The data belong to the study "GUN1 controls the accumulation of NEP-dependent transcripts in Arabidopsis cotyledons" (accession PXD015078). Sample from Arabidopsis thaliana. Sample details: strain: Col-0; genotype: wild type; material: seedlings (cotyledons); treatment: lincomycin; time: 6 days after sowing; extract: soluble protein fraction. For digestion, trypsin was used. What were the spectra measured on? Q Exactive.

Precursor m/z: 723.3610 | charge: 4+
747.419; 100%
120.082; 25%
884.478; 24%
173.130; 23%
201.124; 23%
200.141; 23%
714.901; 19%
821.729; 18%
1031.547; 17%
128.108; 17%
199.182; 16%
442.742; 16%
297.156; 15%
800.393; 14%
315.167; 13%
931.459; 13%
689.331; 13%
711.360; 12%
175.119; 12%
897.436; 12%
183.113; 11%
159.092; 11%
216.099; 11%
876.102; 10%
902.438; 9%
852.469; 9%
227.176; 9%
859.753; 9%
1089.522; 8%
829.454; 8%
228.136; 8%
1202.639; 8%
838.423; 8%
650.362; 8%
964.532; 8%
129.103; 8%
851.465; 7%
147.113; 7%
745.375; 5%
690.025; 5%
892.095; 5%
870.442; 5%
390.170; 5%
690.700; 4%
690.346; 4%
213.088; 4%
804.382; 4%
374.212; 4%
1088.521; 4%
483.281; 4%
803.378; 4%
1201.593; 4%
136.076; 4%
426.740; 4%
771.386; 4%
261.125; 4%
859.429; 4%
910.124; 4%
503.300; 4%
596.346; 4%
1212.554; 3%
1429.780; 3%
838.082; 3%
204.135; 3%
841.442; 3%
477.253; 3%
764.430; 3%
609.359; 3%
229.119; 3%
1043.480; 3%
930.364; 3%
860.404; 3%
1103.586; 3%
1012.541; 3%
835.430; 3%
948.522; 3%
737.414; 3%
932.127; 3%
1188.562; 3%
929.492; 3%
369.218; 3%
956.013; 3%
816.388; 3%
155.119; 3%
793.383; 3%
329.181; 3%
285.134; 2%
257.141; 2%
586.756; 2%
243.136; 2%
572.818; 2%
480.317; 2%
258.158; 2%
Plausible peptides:
- VTNLSEDTREPDLM(ox)ELFHPFGAVTR (confidence 0.99)
Chemical formula: C126H196N34O42S
Calculated mass: 2889.3967 Da
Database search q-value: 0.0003
Observed mass: 2889.415 Da
Order not shown by the fragments: V1-T2, E6-D7, R9-E15, G21-T24
Ions assigned: 175.119 [y(1)] | 503.300 [y(5)] | 650.362 [y(6)] | 747.419 [y(7)] | 374.212 [y(7) 2+] | 884.478 [y(8)] | 442.742 [y(8) 2+] | 1031.547 [y(9)] | 572.818 [y(10) 2+] | 711.360 [y(18) 3+] | 1188.562 [y(20) 2+] | 821.729 [y(21) 3+] | 859.429 [y(22) 3+] | 897.436 [y(23) 3+] | 201.124 [b(2)] | 315.167 [b(3)] | 860.404 [b(8)] | 258.158 [y(2)-H2O] | 183.113 [b(2)-H2O] | 297.156 [b(3)-H2O] | 173.130 [a(2)] | 200.141 [int(NL-CO)] | 213.088 [int(PD)] | 216.099 [int(TN)] | 228.136 [int(NL)] | 229.119 [int(DL)] | 243.136 [int(EL)] | 257.141 [int(FH-CO)] | 261.125 [int(LM(ox))] | 285.134 [int(FH)] | 329.181 [int(TNL)] | 390.170 [int(LM(ox)E)] | 120.082 [imm. F]